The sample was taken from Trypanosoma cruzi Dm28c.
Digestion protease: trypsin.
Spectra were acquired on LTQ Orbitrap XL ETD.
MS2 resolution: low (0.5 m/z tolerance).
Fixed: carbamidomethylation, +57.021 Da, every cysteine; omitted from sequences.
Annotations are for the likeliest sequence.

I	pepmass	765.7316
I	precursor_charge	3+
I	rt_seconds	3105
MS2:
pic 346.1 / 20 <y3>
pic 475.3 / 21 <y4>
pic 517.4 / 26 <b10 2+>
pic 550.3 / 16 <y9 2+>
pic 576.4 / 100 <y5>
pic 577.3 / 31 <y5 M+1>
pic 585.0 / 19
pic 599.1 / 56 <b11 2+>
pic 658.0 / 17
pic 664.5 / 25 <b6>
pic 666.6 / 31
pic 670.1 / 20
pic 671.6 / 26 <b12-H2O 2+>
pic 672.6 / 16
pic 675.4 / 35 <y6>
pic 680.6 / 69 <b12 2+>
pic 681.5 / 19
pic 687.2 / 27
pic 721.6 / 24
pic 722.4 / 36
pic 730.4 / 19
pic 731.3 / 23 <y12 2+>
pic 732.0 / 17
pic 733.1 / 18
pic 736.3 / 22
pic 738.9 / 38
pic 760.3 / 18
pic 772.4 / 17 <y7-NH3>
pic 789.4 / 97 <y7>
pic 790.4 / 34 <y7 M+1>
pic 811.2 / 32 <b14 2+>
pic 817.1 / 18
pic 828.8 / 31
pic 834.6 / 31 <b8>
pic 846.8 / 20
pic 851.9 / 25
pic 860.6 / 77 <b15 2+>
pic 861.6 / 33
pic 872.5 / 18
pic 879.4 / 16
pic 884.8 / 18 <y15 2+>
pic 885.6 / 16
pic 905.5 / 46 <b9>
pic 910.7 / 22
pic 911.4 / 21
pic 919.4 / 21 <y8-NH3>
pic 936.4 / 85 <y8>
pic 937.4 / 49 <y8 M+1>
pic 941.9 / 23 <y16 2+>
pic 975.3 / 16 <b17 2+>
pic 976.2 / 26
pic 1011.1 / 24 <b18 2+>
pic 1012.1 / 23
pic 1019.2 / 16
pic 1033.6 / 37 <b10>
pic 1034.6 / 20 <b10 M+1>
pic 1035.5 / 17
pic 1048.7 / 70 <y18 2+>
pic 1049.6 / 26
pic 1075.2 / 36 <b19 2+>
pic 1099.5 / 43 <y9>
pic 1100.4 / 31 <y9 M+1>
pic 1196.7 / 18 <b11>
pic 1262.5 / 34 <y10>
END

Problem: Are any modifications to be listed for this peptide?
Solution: Yep: oxidation on M13.

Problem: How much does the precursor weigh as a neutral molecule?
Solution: Evaluating 3 × (m/z − 1.00728) gives 2294.173 Da.

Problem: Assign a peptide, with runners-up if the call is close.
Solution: AKLTLHGLAQYYM[Oxidation]NVTEAQK - 0.99

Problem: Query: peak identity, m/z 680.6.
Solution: mz=680.6; ion=b12 2+; description=the first 12 residues (AKLTLHGLAQYY), charge 2+

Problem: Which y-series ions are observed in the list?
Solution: y3, y4, y5, y6, y7, y8, y9, y10, y12, y15, y16 and y18.